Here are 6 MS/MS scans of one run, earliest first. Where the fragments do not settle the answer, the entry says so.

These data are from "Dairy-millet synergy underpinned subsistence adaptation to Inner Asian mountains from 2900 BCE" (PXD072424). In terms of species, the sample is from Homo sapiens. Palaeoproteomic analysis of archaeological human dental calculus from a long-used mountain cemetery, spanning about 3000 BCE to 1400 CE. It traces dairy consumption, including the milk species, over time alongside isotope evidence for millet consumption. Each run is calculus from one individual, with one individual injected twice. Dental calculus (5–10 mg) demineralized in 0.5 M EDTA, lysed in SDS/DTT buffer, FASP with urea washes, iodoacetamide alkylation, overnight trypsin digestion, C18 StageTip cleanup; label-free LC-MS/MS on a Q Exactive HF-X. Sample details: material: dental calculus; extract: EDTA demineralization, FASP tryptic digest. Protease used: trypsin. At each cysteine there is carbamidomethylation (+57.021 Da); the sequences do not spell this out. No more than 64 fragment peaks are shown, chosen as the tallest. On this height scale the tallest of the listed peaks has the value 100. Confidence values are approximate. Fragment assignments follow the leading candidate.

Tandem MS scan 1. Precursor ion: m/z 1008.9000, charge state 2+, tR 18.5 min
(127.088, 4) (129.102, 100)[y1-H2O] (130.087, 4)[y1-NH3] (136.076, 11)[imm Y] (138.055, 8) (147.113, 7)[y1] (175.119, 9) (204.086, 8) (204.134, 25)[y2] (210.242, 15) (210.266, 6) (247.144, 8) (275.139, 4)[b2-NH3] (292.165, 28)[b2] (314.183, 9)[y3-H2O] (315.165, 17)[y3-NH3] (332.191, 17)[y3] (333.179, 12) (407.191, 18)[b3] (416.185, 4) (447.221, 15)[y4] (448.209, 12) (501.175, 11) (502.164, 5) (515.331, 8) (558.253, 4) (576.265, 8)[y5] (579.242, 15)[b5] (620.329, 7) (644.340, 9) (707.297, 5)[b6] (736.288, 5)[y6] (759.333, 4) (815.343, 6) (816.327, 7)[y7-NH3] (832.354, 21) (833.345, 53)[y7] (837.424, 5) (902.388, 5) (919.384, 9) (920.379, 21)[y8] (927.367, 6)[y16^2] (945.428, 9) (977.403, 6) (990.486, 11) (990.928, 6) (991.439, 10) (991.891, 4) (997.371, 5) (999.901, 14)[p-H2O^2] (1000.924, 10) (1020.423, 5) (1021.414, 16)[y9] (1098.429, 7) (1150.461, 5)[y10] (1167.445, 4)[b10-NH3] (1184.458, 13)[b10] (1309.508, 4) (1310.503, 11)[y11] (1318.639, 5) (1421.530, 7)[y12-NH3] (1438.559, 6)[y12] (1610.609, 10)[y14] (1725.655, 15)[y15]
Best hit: YKDGDQCETSPCQ[Deamidated]N[Deamidated]QGK
Reliability: 90%
Mods: deamidation on Q13 and deamidation on N14
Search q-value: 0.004
Source protein: Coagulation factor X (F10, P00742)
Protein's organism: Homo sapiens

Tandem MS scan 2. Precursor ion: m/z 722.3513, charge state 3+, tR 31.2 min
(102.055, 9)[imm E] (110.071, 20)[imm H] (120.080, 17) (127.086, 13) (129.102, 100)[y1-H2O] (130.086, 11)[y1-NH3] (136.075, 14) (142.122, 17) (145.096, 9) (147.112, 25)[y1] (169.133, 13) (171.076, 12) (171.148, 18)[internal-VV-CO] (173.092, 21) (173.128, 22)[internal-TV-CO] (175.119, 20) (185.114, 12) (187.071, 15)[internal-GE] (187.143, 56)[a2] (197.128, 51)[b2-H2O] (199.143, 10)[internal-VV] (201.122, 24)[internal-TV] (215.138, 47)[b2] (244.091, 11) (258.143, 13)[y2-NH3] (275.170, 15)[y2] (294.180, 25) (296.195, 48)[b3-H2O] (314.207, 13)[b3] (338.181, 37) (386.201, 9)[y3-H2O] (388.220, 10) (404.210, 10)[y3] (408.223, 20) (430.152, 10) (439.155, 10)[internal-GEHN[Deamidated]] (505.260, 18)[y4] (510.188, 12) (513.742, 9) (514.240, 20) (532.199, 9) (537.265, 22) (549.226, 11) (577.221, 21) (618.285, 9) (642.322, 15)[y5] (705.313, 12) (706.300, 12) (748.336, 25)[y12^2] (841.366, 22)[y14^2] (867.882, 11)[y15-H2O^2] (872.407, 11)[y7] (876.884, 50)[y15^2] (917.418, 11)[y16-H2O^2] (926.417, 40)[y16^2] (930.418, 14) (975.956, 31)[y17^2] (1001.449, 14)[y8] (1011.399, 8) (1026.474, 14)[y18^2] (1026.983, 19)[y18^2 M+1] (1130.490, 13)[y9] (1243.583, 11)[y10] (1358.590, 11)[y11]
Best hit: ITVVAGEHN[Deamidated]IEETEHTEQK
Reliability: 98%
Mods: deamidation on N9
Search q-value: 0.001
Source protein: Coagulation factor IX (F9, P00740)
Protein's organism: Homo sapiens

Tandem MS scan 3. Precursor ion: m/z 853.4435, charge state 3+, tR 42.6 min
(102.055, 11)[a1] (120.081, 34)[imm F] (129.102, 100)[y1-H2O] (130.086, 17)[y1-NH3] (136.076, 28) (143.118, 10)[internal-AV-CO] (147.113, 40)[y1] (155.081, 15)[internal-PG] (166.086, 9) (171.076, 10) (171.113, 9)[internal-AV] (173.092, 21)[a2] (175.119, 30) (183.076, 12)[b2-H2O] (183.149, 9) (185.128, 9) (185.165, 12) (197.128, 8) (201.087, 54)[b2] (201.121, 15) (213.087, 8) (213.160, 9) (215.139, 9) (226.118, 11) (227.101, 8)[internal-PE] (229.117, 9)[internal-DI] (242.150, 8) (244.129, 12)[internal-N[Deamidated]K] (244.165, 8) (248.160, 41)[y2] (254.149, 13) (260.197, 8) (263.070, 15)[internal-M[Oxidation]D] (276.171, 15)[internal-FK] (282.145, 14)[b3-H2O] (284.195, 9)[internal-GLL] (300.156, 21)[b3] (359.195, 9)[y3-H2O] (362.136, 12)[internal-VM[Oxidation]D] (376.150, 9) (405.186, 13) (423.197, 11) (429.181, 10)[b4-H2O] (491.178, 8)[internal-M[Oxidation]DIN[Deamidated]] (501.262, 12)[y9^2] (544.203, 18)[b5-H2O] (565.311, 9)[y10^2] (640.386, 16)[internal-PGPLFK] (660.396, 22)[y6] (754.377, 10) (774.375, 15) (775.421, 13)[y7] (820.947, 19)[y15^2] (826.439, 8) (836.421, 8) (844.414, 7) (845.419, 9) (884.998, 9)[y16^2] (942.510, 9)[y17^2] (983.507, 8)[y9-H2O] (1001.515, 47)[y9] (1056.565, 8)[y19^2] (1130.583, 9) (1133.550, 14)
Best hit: EAVM[Oxidation]DIN[Deamidated]KPGPLFKPEN[Deamidated]GLLETK
Reliability: 98%
Mods: oxidation on M4, deamidation on N7 and deamidation on N17
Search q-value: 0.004
Source protein: Vitamin K-dependent protein S (PROS1, P07225)
Protein's organism: Homo sapiens

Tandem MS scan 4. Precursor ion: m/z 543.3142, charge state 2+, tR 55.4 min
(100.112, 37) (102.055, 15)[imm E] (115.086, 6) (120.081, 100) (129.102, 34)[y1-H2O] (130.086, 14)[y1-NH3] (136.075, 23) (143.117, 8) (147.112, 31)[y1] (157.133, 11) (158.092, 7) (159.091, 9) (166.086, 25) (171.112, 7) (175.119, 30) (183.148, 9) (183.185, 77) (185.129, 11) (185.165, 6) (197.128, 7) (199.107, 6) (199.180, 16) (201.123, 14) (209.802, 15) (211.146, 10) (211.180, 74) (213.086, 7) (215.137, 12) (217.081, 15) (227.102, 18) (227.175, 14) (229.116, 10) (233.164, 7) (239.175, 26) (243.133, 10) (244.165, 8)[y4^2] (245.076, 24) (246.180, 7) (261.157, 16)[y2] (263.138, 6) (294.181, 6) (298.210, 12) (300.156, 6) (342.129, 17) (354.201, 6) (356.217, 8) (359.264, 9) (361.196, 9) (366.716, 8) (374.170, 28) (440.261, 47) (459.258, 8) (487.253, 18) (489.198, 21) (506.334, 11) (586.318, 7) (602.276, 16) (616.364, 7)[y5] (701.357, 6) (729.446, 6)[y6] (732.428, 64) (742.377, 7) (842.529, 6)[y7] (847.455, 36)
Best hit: DQLLEILNK
Reliability: 90%
Mods: none
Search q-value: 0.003
Source protein: Periostin (POSTN, Q15063)
Protein's organism: Homo sapiens

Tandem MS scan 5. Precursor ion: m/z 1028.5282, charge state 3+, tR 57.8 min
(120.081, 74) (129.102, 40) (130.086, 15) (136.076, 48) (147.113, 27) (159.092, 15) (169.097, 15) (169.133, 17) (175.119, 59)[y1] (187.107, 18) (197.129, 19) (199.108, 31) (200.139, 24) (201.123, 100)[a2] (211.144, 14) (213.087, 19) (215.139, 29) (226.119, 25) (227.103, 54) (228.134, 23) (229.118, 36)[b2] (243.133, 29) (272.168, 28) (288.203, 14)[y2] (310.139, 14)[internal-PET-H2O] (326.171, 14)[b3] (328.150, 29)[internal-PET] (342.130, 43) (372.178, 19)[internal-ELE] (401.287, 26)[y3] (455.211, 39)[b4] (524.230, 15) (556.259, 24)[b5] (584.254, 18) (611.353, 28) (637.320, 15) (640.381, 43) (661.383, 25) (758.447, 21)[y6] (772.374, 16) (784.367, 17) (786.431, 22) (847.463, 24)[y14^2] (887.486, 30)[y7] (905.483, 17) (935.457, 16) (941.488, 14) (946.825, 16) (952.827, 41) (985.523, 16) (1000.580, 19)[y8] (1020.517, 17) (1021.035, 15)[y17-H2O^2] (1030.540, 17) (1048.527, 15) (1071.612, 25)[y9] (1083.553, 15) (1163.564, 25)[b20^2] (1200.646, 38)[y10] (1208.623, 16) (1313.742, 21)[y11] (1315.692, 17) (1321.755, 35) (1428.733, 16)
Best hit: DLPETLNELHLDHN[Deamidated]KIQ[Deamidated]AIELEDLLR
Reliability: 65%
Competing matches: DLPETLN[Deamidated]ELHLDHNKIQ[Deamidated]AIELEDLLR, probability 20%; none of these, probability 15%
The doubt is over which residue is modified.
Source protein: Biglycan (BGN, P21810)
Protein's organism: Homo sapiens

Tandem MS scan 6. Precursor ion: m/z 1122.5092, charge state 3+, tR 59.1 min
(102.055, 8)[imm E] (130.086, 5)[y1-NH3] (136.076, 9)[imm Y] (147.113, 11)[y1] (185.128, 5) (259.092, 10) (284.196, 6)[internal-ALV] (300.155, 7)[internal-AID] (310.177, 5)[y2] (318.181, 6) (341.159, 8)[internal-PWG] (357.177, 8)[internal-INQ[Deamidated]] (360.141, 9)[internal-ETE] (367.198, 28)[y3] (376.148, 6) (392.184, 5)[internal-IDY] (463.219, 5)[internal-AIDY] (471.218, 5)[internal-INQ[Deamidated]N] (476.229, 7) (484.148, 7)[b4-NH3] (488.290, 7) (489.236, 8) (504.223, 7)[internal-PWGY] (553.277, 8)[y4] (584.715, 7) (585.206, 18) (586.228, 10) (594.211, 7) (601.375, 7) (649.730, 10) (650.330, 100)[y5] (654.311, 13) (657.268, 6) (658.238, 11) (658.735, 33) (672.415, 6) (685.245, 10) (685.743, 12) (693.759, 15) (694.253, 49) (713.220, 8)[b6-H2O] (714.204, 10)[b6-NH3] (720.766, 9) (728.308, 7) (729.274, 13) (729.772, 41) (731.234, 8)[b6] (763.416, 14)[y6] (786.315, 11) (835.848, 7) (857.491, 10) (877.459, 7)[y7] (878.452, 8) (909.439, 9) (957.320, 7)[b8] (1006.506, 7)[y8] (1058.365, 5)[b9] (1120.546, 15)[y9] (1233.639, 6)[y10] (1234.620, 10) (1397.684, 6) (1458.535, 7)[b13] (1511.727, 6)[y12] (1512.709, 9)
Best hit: QPN[Deamidated]CDDPETEEAALVAIDYINQ[Deamidated]NLPWGYK
Reliability: 55%
Competing matches: QPN[Deamidated]CDDPETEEAALVAIDYINQN[Deamidated]LPWGYK, probability 30%; QPN[Deamidated]CDDPETEEAALVAIDYIN[Deamidated]QNLPWGYK, probability 5%
The doubt is over which residue is modified.
Source protein: Alpha-2-HS-glycoprotein (AHSG, P02765)
Protein's organism: Homo sapiens